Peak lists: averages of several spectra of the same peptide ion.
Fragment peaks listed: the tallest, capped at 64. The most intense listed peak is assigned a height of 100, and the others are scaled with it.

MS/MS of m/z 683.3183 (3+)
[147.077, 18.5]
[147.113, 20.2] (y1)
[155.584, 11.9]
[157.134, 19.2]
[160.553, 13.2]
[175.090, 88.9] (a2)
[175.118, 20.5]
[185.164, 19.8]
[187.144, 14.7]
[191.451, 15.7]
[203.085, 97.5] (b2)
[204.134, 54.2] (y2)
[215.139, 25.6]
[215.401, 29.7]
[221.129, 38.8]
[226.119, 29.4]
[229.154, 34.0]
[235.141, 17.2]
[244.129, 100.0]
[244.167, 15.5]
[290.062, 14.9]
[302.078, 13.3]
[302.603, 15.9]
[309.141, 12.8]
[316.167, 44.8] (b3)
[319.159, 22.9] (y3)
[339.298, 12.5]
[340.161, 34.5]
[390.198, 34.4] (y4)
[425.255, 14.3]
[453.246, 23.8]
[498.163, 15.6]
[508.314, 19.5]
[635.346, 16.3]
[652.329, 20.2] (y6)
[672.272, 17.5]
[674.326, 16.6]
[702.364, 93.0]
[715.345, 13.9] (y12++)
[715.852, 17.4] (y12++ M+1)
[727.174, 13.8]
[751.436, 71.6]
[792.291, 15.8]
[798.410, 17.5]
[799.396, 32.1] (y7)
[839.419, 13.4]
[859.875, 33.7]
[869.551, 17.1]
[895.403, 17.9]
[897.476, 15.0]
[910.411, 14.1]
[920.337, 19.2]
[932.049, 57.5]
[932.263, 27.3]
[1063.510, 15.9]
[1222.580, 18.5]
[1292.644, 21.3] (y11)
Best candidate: MALAPC(+31.99)HAFFQFYVADGK (0.99)
Explained intensity: 30%
Cleavages seen: 10 of 17
Order not shown by the fragments: M1-A2, A4-C6, A8-Q11, Y13-V14

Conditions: The sample comes from Escherichia coli. Fragmentation type: HCD.